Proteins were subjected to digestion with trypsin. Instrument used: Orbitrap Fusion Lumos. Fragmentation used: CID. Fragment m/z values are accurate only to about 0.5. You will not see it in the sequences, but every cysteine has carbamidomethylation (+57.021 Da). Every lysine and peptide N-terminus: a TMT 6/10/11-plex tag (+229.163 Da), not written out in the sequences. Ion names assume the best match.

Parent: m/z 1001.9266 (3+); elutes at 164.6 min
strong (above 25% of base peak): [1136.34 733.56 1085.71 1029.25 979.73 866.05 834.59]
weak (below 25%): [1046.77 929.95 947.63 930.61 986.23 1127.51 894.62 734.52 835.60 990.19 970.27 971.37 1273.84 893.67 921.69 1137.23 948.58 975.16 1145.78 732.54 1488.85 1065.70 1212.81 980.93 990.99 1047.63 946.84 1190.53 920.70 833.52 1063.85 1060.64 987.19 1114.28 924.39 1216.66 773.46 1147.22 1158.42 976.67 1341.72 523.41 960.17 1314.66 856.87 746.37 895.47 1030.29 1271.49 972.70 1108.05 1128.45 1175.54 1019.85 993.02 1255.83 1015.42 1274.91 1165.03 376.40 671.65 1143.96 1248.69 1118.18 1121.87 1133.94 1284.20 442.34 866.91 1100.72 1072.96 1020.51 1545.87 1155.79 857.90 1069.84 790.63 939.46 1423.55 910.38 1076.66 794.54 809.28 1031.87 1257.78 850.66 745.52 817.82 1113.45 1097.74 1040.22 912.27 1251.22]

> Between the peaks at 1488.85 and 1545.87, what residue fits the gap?
The observed gap, 57.02, agrees with the residue mass of glycine (G), 57.02.

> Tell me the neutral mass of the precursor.
Mass (neutral) 3002.758 Da, computed as (m/z − 1.00728) × 3.

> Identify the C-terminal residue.
Lysine (K)

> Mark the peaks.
{"376.40": "y1", "442.34": "b2", "523.41": "y2", "733.56": "y4", "734.52": "y4 isotope", "773.46": "b12^2", "834.59": "y5", "835.60": "y5 isotope", "866.05": "b14^2", "893.67": "b6", "894.62": "b15^2", "929.95": "b16^2", "947.63": "y6", "948.58": "y6 isotope", "970.27": "y16^2", "976.67": "b7-H2O", "979.73": "b17^2", "1029.25": "b18^2", "1046.77": "y7", "1047.63": "y7 isotope", "1065.70": "b8", "1085.71": "b19^2", "1127.51": "b20-H2O^2", "1136.34": "b20^2", "1145.78": "y8", "1212.81": "b9", "1255.83": "y10-H2O", "1273.84": "y10", "1274.91": "y10 isotope", "1488.85": "b11", "1545.87": "b12"}

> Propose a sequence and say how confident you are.
VLPQLLTAFEFGNAGAVVLTPLFK (0.99)

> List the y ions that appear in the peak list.
y1, y2, y4, y5, y6, y7, y8, y10 and y16.

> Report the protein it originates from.
N-terminal kinase-like protein (SCYL1, Q96KG9), residues 313 to 336.

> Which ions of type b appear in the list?
b2, b6, b8, b9, b11, b12, b14, b15, b16, b17, b18, b19 and b20.

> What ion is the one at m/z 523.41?
The peak at m/z 523.41 is assigned to y2, which represents the last 2 residues (FK), charge 1+.